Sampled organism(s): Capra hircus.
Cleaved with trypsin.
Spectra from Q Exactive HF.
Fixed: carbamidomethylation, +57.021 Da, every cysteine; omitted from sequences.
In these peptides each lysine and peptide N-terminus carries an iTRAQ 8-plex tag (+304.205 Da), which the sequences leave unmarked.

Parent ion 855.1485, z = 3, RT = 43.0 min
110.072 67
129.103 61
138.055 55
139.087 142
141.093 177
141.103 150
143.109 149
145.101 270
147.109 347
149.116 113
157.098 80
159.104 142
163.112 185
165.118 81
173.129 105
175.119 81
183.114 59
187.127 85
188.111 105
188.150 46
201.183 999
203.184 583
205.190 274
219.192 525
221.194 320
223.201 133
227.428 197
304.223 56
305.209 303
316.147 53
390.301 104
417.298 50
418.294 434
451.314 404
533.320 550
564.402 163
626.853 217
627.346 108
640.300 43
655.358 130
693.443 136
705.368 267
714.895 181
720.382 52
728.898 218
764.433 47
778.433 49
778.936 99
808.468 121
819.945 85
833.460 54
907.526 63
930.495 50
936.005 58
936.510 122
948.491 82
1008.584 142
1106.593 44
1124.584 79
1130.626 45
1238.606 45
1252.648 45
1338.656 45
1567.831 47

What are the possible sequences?
IDGDKDGFVTVDELK [99%]

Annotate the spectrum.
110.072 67 ?
129.103 61 ?
138.055 55 ?
139.087 142 ?
141.093 177 ?
141.103 150 ?
143.109 149 ?
145.101 270 ?
147.109 347 ?
149.116 113 ?
157.098 80 ?
159.104 142 ?
163.112 185 ?
165.118 81 ?
173.129 105 ?
175.119 81 ?
183.114 59 ?
187.127 85 ?
188.111 105 ?
188.150 46 ?
201.183 999 ?
203.184 583 ?
205.190 274 ?
219.192 525 ?
221.194 320 ?
223.201 133 ?
227.428 197 ?
304.223 56 ?
305.209 303 whole tag
316.147 53 int. TVD
390.301 104 a1
417.298 50 ?
418.294 434 b1
451.314 404 y1
533.320 550 b2
564.402 163 y2
626.853 217 b6 2+
627.346 108 ?
640.300 43 ?
655.358 130 b7 2+
693.443 136 y3
705.368 267 b4
714.895 181 ?
720.382 52 b8-NH3 2+
728.898 218 b8 2+
764.433 47 ?
778.433 49 b9 2+
778.936 99 ?
808.468 121 y4
819.945 85 b10-H2O 2+
833.460 54 ?
907.526 63 y5
930.495 50 ?
936.005 58 b12 2+
936.510 122 b12 2+ isotope
948.491 82 ?
1008.584 142 y6
1106.593 44 ?
1124.584 79 ?
1130.626 45 ?
1238.606 45 ?
1252.648 45 ?
1338.656 45 ?
1567.831 47 ?

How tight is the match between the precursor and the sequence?
Theoretical m/z = 855.1509, thus error = -2.8 ppm.

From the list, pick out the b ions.
b1, b2, b4, b6, b7, b8, b9 and b12.

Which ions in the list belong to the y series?
y1, y2, y3, y4, y5 and y6.

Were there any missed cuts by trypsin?
1: after K5.